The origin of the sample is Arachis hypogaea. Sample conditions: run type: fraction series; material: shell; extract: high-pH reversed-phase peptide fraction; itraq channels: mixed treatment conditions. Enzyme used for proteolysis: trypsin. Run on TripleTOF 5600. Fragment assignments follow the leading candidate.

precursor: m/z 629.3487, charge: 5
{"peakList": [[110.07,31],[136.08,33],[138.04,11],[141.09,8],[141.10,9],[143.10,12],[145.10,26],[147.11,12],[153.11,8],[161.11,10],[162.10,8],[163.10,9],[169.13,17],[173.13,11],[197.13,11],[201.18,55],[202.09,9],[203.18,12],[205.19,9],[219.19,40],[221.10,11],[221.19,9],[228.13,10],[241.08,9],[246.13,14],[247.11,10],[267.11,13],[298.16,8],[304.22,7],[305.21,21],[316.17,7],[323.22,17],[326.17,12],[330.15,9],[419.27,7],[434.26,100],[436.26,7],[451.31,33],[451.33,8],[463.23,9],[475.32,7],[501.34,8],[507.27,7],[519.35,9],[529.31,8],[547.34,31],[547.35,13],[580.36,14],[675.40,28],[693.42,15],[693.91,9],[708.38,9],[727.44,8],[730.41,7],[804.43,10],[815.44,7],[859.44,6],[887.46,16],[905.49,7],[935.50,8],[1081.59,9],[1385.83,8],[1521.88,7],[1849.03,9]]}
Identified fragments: b1 = 434.26, y1 = 451.31, immonium Y = 136.08, b2 = 547.34, immonium H = 110.07, b3 = 675.40, whole tag = 305.21, b5-H2O = 887.46, y6++ = 693.42, y2 = 580.36, b4 = 804.43, internal PVEH = 463.23, a2 = 519.35, y3 = 727.44, y6 = 1385.83, b5 = 905.49
ID: (+304.21)-ELQETVQYPVEHPEK(+304.21)FEK(+304.21) (prob. 99%)
Modified residues: an iTRAQ 8-plex tag on the N-terminus, an iTRAQ 8-plex tag on K15 and an iTRAQ 8-plex tag on K18; Molecular formula: C122[13C]21H224N33[15N]3O42; Monoisotopic mass: 3141.7114 Da; Cleavages seen: 9 of 17; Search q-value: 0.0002; Observed mass: 3141.707 Da; Residues the ladder does not order: V6-H12, P13-K15